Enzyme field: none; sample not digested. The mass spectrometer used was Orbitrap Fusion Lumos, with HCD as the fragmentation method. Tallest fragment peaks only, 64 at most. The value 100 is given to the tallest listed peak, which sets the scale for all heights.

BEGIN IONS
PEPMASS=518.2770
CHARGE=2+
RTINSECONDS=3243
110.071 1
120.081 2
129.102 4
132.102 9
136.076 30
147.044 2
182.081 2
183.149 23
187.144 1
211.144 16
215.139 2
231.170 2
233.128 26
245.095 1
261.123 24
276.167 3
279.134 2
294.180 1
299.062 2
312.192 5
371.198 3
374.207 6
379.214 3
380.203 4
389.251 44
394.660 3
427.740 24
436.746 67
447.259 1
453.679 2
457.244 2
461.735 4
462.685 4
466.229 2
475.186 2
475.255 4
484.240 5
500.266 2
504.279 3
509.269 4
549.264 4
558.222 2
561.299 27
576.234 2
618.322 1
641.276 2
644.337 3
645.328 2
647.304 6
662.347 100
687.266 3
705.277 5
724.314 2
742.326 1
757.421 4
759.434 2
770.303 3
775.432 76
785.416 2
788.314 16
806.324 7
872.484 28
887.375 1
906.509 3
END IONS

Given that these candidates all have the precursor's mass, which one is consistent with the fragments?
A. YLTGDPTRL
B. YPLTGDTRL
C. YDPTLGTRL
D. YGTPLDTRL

YPLTGDTRL, listed as B.

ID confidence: high, 99%
Peaks accounted for: y6 at 662.35, y7 at 775.43, y8^2 at 436.75, y3 at 389.25, imm. Y at 136.08, y8 at 872.48, y5 at 561.30, a2 at 233.13, b2 at 261.12, y8-18^2 at 427.74, internal PL-28 at 183.15, internal PL at 211.14, y1 at 132.10, b6 at 647.30, b3 at 374.21, internal PLTGD at 484.24, internal PLT at 312.19, prec-18^2 at 509.27, b4 at 475.26, y7-18 at 757.42, y7-18^2 at 379.21, y6-18 at 644.34, y4 at 504.28, internal LT at 215.14, b4-18 at 457.24, internal PLT-18 at 294.18, internal LT-28 at 187.14, a4 at 447.26
Likely interfering peptide: M[Oxidation]PETTETVL [z=2] - y2 at 231.17, b2 at 245.10, b4 at 475.19, b5 at 576.23, b6 at 705.28, b7 at 806.32